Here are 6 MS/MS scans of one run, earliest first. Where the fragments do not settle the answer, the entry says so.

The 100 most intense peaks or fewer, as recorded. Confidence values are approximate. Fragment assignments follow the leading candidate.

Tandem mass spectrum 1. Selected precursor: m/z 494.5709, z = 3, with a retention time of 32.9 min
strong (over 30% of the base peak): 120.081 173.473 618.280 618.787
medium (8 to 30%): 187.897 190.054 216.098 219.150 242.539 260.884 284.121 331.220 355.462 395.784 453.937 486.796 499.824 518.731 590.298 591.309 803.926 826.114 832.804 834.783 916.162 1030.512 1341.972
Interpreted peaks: 618.280 y11^2, 120.081 imm F, 618.787 y11^2 iso1, 331.220 y2, 219.150 a2, 590.298 y5
Plausible peptides:
1. FVSQVESDSGDRR (prob. 90%)
Matched intensity: 42% | Observed mass: 1480.691 Da | Order taken from the database: F1-V2, S3-D8, S9-D11

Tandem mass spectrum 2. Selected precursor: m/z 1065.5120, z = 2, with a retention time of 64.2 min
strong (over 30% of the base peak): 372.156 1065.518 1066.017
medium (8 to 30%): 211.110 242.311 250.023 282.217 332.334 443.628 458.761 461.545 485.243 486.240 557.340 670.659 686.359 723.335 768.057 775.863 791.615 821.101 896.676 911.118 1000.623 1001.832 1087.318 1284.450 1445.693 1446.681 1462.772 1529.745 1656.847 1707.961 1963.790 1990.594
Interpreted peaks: 1066.017 precursor^2 iso1, 1065.518 precursor^2, 372.156 b3, 1445.693 y12, 485.243 b4, 723.335 y12^2
Plausible peptides:
1. (pyro)-QYPLVTPNEERNVMEEAK (prob. 60%)
Observed mass: 2129.009 Da

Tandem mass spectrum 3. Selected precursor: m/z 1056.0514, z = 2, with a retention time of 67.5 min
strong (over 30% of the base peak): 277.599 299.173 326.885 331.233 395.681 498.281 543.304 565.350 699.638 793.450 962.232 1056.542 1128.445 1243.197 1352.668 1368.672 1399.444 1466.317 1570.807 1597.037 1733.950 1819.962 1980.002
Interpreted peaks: 299.173 b3, 565.350 y5, 1368.672 y12, 543.304 b5, 1980.002 y18-H2O, 331.233 y3
Plausible peptides:
1. LGQMLSIQDDAFINPHLAK (prob. 90%)
Matched intensity: 35% | Observed mass: 2110.088 Da | Order taken from the database: L1-Q3, M4-L5, S6-I7, Q8-N14, P15-H16, L17-K19

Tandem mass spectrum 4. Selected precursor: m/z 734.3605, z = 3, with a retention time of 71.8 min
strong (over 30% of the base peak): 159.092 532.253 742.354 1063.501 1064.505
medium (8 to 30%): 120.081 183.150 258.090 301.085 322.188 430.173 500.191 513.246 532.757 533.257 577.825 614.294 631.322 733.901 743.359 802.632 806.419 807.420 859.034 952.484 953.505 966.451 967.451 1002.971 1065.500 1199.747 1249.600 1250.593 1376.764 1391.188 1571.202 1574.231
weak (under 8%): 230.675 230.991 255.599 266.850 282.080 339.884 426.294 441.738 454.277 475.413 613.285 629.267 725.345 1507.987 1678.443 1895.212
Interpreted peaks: 1063.501 y9, 1064.505 y9 iso1, 159.092 imm W, 742.354 b7, 532.253 y9^2, 966.451 y8, 806.419 y7, 743.359 b7 iso1, 532.757 y9^2 iso1, 952.484 b9, 967.451 y8 iso1, 1065.500 y9 iso2, 183.150 a2, 322.188 y2, 807.420 y7 iso1, 258.090 internal-PC(cam), 614.294 b6, 120.081 imm F, 1250.593 y10 iso1, 1249.600 y10, 500.191 internal-PC(cam)GGQ, 430.173 internal-PTC(cam)A, 533.257 y9^2 iso2
Plausible peptides:
1. LPTC(cam)AAQPLWPC(cam)GGQIEFR (prob. 90%)
Matched intensity: 71% | Observed mass: 2200.060 Da | Order taken from the database: L1-A6, P8-L9, G13-E17, F18-R19

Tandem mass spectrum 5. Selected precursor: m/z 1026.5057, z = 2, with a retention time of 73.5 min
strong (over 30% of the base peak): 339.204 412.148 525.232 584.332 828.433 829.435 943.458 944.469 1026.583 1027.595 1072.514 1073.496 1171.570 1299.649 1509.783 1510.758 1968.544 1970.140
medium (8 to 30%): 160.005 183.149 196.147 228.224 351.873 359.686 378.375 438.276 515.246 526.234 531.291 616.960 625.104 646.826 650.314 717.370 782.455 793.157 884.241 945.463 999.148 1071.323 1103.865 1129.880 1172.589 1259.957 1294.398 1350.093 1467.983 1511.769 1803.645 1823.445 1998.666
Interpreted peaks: 943.458 y7, 1509.783 y12, 944.469 y7 iso1, 1072.514 y8, 412.148 b5-H2O, 1171.570 y9, 339.204 internal-PLQ, 1299.649 y10, 525.232 b6-H2O, 531.291 y4, 717.370 y5, 438.276 internal-PLQV, 526.234 b6-H2O iso1, 650.314 y10^2
Plausible peptides:
1. EGEGGLPLQVEPEWRNEL (prob. 90%)
Matched intensity: 36% | Observed mass: 2050.997 Da | Order taken from the database: E1-L6, P7-L8, P12-E13, R15-L18

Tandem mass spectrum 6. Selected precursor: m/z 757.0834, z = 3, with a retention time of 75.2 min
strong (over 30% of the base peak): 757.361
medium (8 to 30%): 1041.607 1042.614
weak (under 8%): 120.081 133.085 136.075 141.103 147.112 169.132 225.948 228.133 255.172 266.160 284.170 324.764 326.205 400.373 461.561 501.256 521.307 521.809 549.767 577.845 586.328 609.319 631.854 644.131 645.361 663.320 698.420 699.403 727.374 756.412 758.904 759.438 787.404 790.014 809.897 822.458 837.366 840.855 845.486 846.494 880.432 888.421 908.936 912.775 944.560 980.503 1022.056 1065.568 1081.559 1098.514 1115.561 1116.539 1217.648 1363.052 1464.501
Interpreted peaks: 1041.607 y9, 1042.614 y9 iso1, 845.486 y7, 888.421 b9, 846.494 y7 iso1, 136.075 imm Y, 521.809 y9^2 iso1, 944.560 y8, 645.361 internal-PVFSTL, 521.307 y9^2, 284.170 y2, 266.160 y2-H2O, 577.845 y10^2, 147.112 y1, 1115.561 b11, 1098.514 b11-NH3, 141.103 a2, 698.420 y6, 120.081 imm F
Plausible peptides:
1. APYIASGNNLNIPVFSTLIHK (prob. 90%)
Matched intensity: 28% | Observed mass: 2268.228 Da | Order taken from the database: A1-N9, L10-N11, S16-I19

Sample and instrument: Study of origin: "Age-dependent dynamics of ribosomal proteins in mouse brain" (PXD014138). Species: Mus musculus. Conditions of this sample: strain: CD-1 IGS. Proteins were digested with trypsin. Acquisition was done on Orbitrap Fusion.